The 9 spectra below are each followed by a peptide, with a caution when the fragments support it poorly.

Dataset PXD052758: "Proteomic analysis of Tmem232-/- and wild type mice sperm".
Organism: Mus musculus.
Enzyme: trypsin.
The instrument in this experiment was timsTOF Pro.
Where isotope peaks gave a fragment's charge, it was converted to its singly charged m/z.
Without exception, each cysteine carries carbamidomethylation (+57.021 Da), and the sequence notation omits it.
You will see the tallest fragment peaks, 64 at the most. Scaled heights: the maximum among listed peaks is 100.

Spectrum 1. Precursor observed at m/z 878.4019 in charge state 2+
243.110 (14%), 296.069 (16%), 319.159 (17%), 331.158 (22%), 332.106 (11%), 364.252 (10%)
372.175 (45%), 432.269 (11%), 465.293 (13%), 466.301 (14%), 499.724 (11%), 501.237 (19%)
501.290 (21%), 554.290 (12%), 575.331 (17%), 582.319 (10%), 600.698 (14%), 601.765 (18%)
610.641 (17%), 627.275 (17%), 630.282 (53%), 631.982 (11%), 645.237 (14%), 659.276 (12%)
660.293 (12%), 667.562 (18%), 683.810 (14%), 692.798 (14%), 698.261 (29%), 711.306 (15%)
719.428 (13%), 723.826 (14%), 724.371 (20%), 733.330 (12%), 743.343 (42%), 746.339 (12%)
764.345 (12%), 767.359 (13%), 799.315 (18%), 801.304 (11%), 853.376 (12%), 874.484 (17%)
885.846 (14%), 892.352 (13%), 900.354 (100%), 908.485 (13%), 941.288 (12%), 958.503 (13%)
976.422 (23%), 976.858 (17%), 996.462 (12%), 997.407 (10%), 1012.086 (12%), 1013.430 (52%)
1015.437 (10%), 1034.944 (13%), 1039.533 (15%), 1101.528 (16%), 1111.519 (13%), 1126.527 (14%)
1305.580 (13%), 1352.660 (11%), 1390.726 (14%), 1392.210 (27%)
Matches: unknown

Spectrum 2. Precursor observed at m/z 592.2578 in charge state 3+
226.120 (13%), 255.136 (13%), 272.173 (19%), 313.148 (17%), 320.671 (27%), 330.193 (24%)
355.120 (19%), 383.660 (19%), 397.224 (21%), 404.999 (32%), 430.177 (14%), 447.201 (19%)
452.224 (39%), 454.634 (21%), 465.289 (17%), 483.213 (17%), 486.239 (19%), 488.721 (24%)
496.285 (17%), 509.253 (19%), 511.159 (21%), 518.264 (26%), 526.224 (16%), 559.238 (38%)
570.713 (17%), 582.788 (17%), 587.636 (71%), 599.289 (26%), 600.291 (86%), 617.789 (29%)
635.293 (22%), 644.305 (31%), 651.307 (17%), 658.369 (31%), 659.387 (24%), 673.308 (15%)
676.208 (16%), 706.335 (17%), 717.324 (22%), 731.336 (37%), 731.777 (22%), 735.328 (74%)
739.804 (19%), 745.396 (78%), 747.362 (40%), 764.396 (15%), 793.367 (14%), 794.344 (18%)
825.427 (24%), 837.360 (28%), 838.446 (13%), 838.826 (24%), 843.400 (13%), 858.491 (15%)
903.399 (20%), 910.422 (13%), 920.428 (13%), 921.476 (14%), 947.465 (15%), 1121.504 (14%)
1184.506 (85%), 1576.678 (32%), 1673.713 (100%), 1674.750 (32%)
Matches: none found

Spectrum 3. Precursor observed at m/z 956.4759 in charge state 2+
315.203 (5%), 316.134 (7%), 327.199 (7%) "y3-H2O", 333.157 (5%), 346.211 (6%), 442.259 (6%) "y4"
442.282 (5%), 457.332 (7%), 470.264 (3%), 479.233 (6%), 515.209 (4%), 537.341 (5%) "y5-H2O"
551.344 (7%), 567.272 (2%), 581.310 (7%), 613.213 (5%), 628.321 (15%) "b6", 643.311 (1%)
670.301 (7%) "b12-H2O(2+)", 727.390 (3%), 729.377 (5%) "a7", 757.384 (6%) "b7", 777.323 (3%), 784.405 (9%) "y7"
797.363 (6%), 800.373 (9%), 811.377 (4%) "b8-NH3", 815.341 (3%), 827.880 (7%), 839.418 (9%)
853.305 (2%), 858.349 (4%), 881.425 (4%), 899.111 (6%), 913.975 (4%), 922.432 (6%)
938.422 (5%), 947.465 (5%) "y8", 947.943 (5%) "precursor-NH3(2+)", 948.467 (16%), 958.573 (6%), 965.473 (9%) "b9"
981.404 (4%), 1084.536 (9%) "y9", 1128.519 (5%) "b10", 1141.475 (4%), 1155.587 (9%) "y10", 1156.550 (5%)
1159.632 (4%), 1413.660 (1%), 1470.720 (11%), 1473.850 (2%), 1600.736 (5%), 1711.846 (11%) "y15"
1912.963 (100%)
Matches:
1) SLLEGQEAHYNN(deam)LPTPK (0.45)
2) SLLEGQEAHYN(deam)NLPTPK (0.35)

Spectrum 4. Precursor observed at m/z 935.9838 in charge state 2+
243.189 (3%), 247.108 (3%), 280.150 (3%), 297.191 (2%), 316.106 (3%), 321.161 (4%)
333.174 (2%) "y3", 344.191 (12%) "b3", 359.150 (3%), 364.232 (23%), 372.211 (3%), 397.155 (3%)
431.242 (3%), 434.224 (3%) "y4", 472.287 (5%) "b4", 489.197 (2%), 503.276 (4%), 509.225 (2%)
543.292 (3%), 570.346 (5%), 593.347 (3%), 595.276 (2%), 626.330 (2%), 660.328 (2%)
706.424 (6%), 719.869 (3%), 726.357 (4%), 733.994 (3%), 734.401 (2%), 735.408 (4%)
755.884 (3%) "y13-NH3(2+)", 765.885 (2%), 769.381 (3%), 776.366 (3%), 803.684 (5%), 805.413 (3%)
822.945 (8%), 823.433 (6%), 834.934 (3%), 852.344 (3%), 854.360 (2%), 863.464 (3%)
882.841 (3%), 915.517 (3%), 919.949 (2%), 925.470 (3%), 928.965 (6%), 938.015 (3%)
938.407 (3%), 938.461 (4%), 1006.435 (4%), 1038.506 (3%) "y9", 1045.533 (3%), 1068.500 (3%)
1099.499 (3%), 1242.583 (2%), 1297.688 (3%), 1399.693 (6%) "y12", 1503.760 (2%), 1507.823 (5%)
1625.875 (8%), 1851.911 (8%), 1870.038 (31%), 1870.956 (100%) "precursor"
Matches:
1) (+26)-FGLKPYTSFQELTGEK (0.35)

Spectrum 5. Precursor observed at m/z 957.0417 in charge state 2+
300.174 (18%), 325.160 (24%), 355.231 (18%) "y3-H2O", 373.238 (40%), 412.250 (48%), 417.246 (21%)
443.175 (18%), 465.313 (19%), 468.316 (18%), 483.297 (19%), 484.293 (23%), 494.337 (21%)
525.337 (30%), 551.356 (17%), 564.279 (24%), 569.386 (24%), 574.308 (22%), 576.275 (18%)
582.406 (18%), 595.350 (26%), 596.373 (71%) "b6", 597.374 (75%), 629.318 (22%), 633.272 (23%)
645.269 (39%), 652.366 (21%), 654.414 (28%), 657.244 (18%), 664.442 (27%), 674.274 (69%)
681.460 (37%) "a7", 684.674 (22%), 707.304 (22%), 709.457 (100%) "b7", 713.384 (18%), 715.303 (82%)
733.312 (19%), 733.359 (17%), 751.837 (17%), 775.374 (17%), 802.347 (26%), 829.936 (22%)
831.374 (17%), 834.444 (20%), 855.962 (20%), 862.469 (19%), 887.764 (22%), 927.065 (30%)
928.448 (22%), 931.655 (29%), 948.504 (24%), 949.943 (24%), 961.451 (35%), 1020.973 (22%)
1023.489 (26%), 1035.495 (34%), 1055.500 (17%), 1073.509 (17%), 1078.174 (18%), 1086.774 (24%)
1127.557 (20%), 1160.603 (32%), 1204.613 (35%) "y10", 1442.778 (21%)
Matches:
1) AIIQGLLPEQNYTVQLI (0.80)

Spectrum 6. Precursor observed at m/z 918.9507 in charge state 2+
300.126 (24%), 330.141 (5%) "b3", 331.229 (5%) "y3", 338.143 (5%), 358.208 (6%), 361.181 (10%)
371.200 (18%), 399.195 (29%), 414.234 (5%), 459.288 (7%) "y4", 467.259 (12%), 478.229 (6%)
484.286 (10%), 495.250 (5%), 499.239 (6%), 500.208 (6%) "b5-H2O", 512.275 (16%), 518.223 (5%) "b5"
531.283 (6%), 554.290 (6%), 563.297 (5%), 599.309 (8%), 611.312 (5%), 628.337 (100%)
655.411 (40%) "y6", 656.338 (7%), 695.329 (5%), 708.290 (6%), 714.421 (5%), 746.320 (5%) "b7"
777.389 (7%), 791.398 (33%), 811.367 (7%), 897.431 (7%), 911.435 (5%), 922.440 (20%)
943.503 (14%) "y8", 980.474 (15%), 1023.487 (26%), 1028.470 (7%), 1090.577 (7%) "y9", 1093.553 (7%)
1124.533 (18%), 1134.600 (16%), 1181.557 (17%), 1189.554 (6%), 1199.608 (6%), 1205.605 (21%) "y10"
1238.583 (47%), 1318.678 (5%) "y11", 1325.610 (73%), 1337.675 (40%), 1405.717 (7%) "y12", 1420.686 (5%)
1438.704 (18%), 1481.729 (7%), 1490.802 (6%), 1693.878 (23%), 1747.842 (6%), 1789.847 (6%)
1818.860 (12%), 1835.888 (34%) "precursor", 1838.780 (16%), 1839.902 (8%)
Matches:
1) SQNTSLDFCQPVQAIK as its M+1 isotope (0.90)
Share of listed intensity explained: 17%; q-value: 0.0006; From protein: Spermatogenesis-associated protein 32 (Spata32, Q8C5V0)

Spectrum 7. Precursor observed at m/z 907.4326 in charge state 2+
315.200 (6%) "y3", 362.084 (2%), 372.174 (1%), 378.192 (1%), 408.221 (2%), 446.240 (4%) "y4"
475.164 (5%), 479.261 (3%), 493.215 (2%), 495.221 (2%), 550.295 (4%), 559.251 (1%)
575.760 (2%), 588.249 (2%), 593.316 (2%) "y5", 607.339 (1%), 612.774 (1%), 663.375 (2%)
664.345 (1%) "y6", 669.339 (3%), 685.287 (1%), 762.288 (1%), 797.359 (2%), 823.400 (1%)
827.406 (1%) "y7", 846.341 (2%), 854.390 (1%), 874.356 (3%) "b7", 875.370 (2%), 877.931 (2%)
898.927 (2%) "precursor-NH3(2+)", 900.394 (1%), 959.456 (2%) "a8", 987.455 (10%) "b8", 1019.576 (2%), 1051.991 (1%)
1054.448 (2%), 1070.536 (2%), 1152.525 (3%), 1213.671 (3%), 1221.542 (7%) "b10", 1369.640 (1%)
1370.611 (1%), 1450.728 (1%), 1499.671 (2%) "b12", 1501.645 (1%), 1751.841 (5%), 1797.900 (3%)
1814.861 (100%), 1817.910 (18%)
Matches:
1) ME(-h2o)M(ox)LIEELYAFMPAK (0.10)
2) M(ox)E(-h2o)MLIEELYAFMPAK (0.10)
3) M(ox)EMLIE(-h2o)ELYAFMPAK (0.10)
4) M(ox)EMLIEE(-h2o)LYAFMPAK (0.10)

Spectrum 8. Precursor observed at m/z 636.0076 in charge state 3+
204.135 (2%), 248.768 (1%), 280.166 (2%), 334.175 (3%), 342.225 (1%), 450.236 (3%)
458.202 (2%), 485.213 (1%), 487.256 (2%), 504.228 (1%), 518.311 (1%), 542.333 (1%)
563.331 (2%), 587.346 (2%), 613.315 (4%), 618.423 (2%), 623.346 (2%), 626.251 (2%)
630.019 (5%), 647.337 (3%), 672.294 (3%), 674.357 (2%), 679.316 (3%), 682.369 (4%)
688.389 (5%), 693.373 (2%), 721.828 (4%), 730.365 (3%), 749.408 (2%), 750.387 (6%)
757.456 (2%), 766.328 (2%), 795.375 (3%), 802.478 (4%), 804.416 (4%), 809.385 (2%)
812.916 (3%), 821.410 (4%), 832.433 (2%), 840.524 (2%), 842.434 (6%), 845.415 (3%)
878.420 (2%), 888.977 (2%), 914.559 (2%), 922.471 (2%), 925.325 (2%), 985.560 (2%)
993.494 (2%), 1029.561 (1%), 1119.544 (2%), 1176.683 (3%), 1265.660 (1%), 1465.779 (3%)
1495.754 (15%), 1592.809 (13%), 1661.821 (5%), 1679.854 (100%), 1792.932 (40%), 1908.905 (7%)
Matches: unknown

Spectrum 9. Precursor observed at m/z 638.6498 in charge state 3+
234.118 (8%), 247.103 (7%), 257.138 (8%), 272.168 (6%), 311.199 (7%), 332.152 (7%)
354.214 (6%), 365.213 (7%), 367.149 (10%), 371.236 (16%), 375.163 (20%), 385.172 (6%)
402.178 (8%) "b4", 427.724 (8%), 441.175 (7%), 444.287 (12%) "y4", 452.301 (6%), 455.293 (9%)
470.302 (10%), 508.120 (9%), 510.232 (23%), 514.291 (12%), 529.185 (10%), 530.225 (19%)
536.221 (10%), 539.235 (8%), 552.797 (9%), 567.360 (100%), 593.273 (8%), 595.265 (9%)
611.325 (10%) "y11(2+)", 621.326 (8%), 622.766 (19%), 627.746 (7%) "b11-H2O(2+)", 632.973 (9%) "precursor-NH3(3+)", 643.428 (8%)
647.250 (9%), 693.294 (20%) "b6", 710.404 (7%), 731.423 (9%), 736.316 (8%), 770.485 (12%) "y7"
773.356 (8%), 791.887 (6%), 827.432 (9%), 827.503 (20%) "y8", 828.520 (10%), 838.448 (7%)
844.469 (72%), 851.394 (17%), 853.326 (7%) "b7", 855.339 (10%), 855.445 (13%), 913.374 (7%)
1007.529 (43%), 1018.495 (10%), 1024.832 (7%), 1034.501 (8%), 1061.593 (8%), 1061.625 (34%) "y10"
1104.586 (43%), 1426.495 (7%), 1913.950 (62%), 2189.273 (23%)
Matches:
1) QGFS(-h2o)YQCPHGQVVVAVR (0.35)